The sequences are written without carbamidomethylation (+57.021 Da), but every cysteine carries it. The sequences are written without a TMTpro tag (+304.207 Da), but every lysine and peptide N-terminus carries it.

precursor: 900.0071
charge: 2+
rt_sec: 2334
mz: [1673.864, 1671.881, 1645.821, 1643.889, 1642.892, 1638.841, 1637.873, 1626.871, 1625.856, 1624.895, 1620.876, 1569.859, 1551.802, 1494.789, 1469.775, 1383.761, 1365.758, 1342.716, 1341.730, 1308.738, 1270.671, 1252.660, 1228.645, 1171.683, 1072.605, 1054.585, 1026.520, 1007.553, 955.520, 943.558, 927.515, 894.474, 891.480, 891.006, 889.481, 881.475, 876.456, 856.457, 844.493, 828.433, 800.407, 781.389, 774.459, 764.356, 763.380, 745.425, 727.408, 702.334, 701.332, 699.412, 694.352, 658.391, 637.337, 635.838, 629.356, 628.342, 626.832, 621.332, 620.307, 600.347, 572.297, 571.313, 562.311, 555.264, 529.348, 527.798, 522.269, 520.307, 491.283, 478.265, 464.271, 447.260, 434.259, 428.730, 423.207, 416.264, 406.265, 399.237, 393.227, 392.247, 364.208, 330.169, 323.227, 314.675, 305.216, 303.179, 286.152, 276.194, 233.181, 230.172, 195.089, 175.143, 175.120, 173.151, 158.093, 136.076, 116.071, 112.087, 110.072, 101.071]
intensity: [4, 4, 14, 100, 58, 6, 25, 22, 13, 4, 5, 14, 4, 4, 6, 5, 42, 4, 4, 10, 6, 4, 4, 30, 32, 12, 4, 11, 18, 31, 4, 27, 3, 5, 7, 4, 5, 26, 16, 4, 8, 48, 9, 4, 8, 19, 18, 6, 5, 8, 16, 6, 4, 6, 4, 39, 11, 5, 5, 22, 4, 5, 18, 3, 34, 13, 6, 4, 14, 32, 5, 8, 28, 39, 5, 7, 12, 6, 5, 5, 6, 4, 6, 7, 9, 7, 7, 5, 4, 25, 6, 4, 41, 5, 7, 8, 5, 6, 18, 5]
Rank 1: EGHVEVVSELLQR, 0.99
PTMs: only the fixed ones; Calculated monoisotopic mass: 1797.9910 Da; Precursor error: +4.8 ppm; Explained intensity: 51%; Bond coverage: 12 of 12; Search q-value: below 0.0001; Measured neutral mass: 1798.000 Da; Stretches of unproven order: none
Marked peaks:
y1 +R: 175.120
y2 +Q: 303.179
y3 +L: 416.264
y4 +L: 529.348
y5 +E: 658.391
y6 +S: 745.425
y7 +V: 844.493
y8 +V: 943.558
y9 +E: 1072.605
y10 +V: 1171.683
y11 +H: 1308.738
y12 +G: 1365.758
b1 +E: 434.259
b2 +G: 491.283
b3 +H: 628.342
b4 +V: 727.408
b5 +E: 856.457
b6 +V: 955.520
b6²⁺: 478.265
b7 +V: 1054.585
b7²⁺: 527.798
b8²⁺ +S: 571.313
b9 +E: 1270.671
b9²⁺: 635.838
b10 +L: 1383.761
b12 +LQ: 1624.895
y1-NH3: 158.093
y2-NH3: 286.152
y3-NH3: 399.237
y6-H2O²⁺: 364.208
b8-H2O²⁺: 562.311
b9-H2O: 1252.660
b9-H2O²⁺: 626.832
a1: 406.265
a3: 600.347
a4: 699.412
prec-H2O²⁺: 891.006
internal GH: 195.089
internal SEL: 330.169
imm Q: 101.071
imm H: 110.072
imm R-NH3: 112.087
whole tag: 305.216

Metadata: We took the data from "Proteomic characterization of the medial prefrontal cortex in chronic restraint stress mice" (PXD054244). The sample was obtained from Mus musculus. Conditions of this sample: material: medial prefrontal cortex. The proteins were cleaved with trypsin. Note that the instrument was Orbitrap Fusion Lumos.